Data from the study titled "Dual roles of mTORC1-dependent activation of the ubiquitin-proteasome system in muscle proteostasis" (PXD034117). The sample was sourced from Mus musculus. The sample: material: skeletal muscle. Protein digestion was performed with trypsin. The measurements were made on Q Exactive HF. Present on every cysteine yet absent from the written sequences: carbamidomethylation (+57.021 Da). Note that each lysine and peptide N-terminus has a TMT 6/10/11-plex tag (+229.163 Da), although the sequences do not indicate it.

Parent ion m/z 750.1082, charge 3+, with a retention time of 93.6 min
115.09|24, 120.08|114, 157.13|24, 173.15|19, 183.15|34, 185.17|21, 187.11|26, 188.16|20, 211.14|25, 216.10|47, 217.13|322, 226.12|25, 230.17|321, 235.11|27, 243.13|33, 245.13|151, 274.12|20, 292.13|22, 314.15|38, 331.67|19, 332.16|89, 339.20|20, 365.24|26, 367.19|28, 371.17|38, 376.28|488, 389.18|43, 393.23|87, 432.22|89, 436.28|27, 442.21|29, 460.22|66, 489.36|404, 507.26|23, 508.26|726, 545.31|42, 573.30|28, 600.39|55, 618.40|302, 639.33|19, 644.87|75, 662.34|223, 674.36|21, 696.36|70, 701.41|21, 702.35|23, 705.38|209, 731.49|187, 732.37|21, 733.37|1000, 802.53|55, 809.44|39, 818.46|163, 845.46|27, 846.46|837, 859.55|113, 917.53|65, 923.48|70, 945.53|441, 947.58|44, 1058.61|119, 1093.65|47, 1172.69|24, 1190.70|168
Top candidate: YDPGALVIPFSGALELK
Confidence: 0.99
Also possible: none close
Molecular formula: C101[13C]8H172N20[15N]2O28; Calculated monoisotopic mass: 2247.2921 Da; Error: +4.8 ppm; Backbone bonds with an ion: 14 of 16; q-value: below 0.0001; Organism: Mus musculus; Precursor neutral mass: 2247.303 Da
Peak identities:
- 733.37: b5
- 846.46: b6
- 508.26: b2
- 376.28: y1
- 945.53: b7
- 489.36: y2
- 217.13: internal-PF-CO
- 230.17: intact tag
- 618.40: y3
- 662.34: b4
- 705.38: a5
- 731.49: y4
- 1190.70: y9
- 818.46: a6
- 245.13: internal-PF
- 1058.61: b8
- 120.08: immonium F
- 859.55: y6
- 332.16: internal-PFS
- 393.23: b1
- 460.22: internal-PFSGA
- 917.53: a7
- 600.39: y3-H2O
- 802.53: y5
- 216.10: internal-SGA
- 1093.65: y8
- 389.18: internal-PFSG
- 314.15: internal-PFS-H2O
- 183.15: internal-IP-CO
- 243.13: internal-LE
- 573.30: internal-PFSGAL
- 235.11: internal-FS
- 365.24: a1
- 226.12: internal-PGA
- 211.14: internal-IP
- 1172.69: y9-H2O
- 292.13: internal-FSG
- 339.20: internal-PGAL
- 274.12: internal-FSG-H2O